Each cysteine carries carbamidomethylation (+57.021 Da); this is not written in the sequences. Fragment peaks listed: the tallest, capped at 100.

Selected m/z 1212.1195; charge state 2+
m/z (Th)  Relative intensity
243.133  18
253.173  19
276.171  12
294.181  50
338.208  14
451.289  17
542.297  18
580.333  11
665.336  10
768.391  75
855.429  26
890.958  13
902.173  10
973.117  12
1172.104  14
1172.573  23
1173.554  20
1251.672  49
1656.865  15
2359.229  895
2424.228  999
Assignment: [Gln->pyro-Glu]-QLIIEASPM[Oxidation]RLPGYSPETFFK [90%]
Modified residues: cyclisation to pyroglutamate on the N-terminus and oxidation on M9
Theoretical neutral mass: 2422.2243 Da
Matched intensity: 13%
Bonds covered: 8 of 20
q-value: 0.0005
Protein match: Vitellogenin (NEMVEDRAFT_v1g205229, A7S177)
Position in protein: 1163-1183
Protein's organism: Nematostella vectensis
Stretches of unproven order: Q1-I3, A6-L11, P12-Y14, P16-E17, T18-F19, F20-K21
Fragment matches:
y2-H2O 276.171
y2 294.181
b3 338.208
b4 451.289
y4 542.297
b5 580.333
y6 768.391
y7 855.429
y10 1172.573
b11 1251.672

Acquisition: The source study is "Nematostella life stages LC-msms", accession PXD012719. The sample was prepared from Nematostella vectensis. Proteolysis was carried out with trypsin. Mass spectrometer used: Q Exactive. Note that fragments of known charge are reported as if singly charged.